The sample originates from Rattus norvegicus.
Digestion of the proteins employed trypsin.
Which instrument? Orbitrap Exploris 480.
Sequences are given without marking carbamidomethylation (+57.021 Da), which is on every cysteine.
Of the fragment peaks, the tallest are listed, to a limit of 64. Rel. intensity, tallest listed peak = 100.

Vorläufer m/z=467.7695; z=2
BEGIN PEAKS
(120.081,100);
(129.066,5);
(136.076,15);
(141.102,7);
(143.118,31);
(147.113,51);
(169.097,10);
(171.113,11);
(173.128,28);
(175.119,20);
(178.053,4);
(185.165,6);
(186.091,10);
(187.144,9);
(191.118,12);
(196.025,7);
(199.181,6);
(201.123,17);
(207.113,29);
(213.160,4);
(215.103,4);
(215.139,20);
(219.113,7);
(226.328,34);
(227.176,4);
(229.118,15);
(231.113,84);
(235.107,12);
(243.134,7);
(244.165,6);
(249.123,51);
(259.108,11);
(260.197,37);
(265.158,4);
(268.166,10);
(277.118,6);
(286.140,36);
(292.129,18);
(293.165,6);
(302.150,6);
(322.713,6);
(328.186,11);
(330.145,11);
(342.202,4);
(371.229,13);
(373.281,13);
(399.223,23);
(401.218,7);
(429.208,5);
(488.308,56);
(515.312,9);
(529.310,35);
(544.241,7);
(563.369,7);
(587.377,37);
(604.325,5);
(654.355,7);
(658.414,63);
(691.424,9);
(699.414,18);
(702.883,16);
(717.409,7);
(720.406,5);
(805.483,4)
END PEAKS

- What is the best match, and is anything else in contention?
  EFAVDIIK
Est. probability: 0.90

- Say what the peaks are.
  120.081: imm F
147.113: y(1)
249.123: a(2)
259.108: b(2)-H2O
260.197: y(2)
277.118: b(2)
286.140: int. AVD
328.186: int. VDI
330.145: b(3)-H2O
342.202: int. DII
373.281: y(3)
399.223: int. AVDI
488.308: y(4)
544.241: b(5)-H2O
587.377: y(5)
658.414: y(6)
805.483: y(7)

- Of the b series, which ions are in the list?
  b2.

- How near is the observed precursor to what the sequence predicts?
  From the calculated m/z, 467.7658, an error of +7.8 ppm follows.

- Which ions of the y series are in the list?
  y1, y2, y3, y4, y5, y6 and y7.

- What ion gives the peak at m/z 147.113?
  Identity of m/z 147.113: y(1) - the last residue (K), charge 1+.